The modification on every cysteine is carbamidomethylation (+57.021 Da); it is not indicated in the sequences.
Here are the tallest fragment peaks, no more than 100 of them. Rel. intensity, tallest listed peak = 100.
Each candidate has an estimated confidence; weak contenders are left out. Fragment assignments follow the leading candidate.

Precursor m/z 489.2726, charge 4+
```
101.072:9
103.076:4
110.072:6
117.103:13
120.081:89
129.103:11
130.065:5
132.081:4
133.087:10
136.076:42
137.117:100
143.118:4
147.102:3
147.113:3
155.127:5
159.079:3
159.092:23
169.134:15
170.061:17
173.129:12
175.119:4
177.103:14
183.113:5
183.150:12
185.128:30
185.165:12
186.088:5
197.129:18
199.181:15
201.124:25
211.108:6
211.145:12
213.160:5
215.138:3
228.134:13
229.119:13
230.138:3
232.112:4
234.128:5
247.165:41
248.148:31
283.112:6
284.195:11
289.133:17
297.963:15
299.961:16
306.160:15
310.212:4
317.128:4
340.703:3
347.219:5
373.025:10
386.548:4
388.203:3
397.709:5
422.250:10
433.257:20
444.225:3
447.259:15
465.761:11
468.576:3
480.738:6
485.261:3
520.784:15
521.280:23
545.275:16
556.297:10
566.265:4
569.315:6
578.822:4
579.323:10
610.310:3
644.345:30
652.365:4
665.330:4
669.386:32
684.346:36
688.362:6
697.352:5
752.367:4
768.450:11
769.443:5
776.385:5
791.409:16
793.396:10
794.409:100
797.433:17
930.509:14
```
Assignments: 101.07 Q immonium, 120.08 F immonium, 136.08 Y immonium, 185.13 y1, 284.20 y2, 347.22 b3-H2O, 386.55 y9+++, 397.71 y6++, 422.25 b4, 447.26 y3, 465.76 y7++, 520.78 y8-H2O++, 521.28 y8-NH3++, 569.32 b5, 579.32 y9++, 610.31 y4, 684.35 b6, 697.35 y5, 776.39 y6-H2O, 794.41 y6, 797.43 b7, 930.51 y7
Sequence: K[Label:13C(6)15N(2)]VEGFDLVQK[Label:13C(6)15N(2)]PSYYVR[Label:13C(6)15N(4)] - 99%
Calculated monoisotopic mass: 1953.0570 Da; Backbone bonds with an ion: 11 of 15; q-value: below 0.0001

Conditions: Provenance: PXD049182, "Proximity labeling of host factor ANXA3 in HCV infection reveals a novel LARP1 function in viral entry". Proteins were cut into peptides with trypsin. Instrument: Q Exactive, HCD.